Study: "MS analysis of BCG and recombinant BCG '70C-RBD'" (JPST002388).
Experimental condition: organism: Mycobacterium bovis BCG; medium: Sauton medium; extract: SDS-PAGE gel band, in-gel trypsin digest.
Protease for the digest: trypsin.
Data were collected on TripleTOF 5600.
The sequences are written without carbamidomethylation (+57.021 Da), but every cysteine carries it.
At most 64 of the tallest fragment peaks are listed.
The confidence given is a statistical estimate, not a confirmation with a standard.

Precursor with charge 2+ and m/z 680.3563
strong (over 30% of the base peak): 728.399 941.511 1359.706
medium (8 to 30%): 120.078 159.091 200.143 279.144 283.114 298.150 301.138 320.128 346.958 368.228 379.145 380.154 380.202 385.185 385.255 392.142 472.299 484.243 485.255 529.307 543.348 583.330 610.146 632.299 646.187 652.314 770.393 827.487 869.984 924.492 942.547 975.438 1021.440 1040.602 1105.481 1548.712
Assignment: DGFVNVAQGSPLR - 99%
Modifications: none
Molecular formula: C59H94N18O19
Matched intensity: 34%
Bonds covered: 6 of 12
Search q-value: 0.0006
Measured neutral mass: 1358.698 Da
Residues the ladder does not order: D1-F3, A7-Q8, G9-S10, P11-R13
Assigned peaks: imm. F at 120.078, b3 at 320.128, y3-NH3 at 368.228, y3 at 385.255, y5 at 529.307, b6 at 632.299, y7 at 728.399, y8 at 827.487, y9-NH3 at 924.492, y9 at 941.511, b10 at 975.438, y10 at 1040.602